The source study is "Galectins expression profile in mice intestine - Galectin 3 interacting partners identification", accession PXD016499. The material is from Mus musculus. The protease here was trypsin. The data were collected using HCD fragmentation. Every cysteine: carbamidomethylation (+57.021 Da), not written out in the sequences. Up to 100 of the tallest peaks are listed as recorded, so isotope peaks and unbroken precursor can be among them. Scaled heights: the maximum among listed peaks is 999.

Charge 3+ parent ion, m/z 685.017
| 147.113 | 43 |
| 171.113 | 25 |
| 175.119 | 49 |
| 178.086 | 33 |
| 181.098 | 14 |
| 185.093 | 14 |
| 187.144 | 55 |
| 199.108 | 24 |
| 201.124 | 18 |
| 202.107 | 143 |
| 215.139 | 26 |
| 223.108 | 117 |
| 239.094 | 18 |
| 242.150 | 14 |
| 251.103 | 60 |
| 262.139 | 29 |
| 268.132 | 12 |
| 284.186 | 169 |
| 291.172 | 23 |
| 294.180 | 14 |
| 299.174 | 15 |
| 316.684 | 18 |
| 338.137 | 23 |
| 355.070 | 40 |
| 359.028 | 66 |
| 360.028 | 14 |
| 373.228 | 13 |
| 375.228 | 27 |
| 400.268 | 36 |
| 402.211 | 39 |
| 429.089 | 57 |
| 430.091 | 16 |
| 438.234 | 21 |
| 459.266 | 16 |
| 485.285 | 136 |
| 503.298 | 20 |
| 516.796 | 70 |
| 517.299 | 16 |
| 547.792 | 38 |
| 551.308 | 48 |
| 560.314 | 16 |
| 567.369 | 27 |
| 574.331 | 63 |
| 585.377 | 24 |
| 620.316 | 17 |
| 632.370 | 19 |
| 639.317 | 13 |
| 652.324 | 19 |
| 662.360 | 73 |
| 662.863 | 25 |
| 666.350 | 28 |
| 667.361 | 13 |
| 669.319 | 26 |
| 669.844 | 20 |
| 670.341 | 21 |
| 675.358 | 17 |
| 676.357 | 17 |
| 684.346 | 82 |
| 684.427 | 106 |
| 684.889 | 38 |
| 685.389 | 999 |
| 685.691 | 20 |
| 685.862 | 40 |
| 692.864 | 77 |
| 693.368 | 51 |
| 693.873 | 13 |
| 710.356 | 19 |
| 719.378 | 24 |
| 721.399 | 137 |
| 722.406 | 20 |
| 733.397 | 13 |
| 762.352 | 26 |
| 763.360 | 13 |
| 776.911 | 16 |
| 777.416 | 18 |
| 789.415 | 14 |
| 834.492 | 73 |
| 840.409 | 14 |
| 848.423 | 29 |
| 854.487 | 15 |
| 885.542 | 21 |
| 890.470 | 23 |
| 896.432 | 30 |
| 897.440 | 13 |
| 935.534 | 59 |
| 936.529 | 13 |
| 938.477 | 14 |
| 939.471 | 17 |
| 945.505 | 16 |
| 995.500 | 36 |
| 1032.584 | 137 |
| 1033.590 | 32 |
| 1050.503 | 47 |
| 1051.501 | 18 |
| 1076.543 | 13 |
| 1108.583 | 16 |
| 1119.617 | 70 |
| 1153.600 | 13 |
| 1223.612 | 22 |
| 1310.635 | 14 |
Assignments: 147.113 -> y1, 438.234 -> y3, 666.350 -> y5, 692.864 -> y11²⁺, 776.911 -> y13²⁺, 171.113 -> b2, 299.174 -> b3, 669.319 -> b7, 719.378 -> y12-H2O²⁺, 693.368 -> y11²⁺ 13C, 693.873 -> y11²⁺ 13C2, 777.416 -> y13²⁺ 13C
Suggested sequence: LGQSDPAPLQH(+15.99)QVDIYQK (confidence 25%); or LGQSDPAP(+15.99)LQHQVDIYQK (confidence 5%); or other (confidence 70%)
The site of the modification is ambiguous.